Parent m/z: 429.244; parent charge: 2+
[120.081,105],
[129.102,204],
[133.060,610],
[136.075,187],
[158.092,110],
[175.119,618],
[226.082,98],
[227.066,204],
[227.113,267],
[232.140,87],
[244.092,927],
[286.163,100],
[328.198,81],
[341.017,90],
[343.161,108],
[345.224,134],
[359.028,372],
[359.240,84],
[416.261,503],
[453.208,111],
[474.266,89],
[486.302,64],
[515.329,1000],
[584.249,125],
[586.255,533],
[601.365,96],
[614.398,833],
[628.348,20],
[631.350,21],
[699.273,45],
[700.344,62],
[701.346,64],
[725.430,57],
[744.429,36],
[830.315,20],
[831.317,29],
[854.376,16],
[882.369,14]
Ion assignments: 175.12 is y1, 232.14 is y2, 345.22 is y3, 416.26 is y4, 515.33 is y5, 614.40 is y6, 244.09 is b2, 343.16 is b3, 158.09 is y1-NH3, 328.20 is y3-NH3, 725.43 is y7-NH3, 226.08 is b2-H2O, 227.07 is b2-NH3
Match: DQVVALGR (prob. 99%)
Calculated monoisotopic mass: 856.4767 Da
Cleavages seen: 6 of 7
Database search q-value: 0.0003
Source protein: Roundabout homolog 1 (ROBO1, Q9Y6N7)
Position in protein: 359-366
Taxon: Homo sapiens
Neutral mass: 856.473 Da
Order not shown by the fragments: D1-Q2

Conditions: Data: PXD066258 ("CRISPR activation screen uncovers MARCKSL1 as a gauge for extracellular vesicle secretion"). organism=Homo sapiens. Peptides were generated by digestion with trypsin. Fragmentation = HCD.